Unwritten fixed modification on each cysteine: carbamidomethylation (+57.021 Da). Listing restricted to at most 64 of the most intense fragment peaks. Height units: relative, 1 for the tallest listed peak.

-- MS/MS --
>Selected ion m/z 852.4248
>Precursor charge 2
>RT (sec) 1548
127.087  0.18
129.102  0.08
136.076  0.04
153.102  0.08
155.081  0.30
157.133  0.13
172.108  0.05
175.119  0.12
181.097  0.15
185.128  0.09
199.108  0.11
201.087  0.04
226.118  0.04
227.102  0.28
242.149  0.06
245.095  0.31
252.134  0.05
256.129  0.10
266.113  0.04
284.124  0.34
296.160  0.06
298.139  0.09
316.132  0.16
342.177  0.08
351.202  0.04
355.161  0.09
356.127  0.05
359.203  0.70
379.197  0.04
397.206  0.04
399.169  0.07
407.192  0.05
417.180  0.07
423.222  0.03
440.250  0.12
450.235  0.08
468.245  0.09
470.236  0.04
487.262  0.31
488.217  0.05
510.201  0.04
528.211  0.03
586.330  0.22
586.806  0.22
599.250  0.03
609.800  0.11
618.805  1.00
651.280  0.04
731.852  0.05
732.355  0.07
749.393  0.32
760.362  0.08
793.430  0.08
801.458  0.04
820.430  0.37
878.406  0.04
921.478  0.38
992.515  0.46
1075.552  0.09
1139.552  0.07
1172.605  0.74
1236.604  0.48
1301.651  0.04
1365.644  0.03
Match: ALGPEPM[Oxidation]ATAYVQPSR (0.99)
PTMs: oxidation on M7; Molecular formula: C74H118N20O24S; Calculated mass: 1702.8349 Da; Intensity explained: 87%; Bonds covered: 13 of 15; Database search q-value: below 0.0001; Species: Aliivibrio salmonicida; Neutral mass: 1702.835 Da; Order not shown by the fragments: A1-L2, P14-S15
Interpreted peaks:
* 127.087 = int. GP-CO
* 136.076 = immonium Y
* 155.081 = int. GP
* 157.133 = a2
* 175.119 = y1
* 185.128 = b2
* 199.108 = int. PE-CO
* 226.118 = int. QP
* 227.102 = int. PE
* 242.149 = b3
* 245.095 = int. PM[Oxidation]
* 266.113 = int. GPE-H2O
* 284.124 = int. GPE
* 316.132 = int. PM[Oxidation]A
* 342.177 = y3-NH3
* 359.203 = y3
* 397.206 = int. LGPE
* 407.192 = int. ATAY
* 417.180 = int. PM[Oxidation]AT
* 440.250 = a5
* 450.235 = b5-H2O
* 468.245 = b5
* 470.236 = y4-NH3
* 487.262 = y4
* 488.217 = int. PM[Oxidation]ATA
* 586.330 = y5
* 586.806 = y11-CH4SO++
* 609.800 = y11-H2O++
* 618.805 = y11++
* 651.280 = int. PM[Oxidation]ATAY
* 731.852 = y13++
* 732.355 = y13++ 13C
* 749.393 = y6
* 760.362 = y14++
* 820.430 = y7
* 921.478 = y8
* 992.515 = y9
* 1075.552 = y10-CH4SO
* 1139.552 = y10
* 1172.605 = y11-CH4SO
* 1236.604 = y11
* 1301.651 = y12-CH4SO
* 1365.644 = y12

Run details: The sample was sourced from Aliivibrio salmonicida LFI1238. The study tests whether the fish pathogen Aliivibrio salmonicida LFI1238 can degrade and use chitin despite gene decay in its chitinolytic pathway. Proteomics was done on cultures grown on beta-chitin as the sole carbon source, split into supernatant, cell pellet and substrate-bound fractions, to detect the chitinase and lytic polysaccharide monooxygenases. Conditions of this sample: strain: LFI1238; medium: minimal medium with 1% beta-chitin as sole carbon source; time: mid-exponential phase. The digestion used trypsin. Mass spectrometer: Q Exactive. Fragmentation method: HCD.